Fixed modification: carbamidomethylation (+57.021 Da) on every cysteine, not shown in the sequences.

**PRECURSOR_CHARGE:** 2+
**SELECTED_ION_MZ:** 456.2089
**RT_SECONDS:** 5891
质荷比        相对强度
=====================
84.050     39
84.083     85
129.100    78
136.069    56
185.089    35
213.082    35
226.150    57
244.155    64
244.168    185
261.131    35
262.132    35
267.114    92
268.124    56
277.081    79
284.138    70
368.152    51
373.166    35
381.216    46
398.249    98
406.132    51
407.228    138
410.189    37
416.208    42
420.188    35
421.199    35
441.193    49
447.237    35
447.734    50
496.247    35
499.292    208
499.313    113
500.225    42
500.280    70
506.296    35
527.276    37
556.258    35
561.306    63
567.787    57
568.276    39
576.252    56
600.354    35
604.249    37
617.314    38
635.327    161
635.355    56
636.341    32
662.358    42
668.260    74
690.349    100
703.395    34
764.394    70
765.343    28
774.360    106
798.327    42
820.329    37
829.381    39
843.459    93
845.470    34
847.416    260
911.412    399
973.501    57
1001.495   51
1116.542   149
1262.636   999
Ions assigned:
- y_2 +PK, 244.168
- y_3 +Y, 407.228
- y_4 +V, 506.296
- y_6 +EE, 764.394
- b_2 +M[+15.9949]E, 277.081
- b_3 +E, 406.132
- b_5 +VY, 668.260
Proposed sequence: M[+15.9949]EEVYPK
P(correct): 90%
PTMs: oxidation on M1
Molecular formula: C40H62N8O14S
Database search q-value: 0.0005
Precursor neutral mass: 910.403 Da
Residues whose order the peaks leave open: P6-K7

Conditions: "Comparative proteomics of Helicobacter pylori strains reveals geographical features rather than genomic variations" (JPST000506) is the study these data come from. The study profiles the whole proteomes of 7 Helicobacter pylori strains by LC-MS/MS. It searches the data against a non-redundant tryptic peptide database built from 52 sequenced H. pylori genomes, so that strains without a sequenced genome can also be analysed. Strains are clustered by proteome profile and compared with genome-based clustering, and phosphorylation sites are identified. The protease here was trypsin.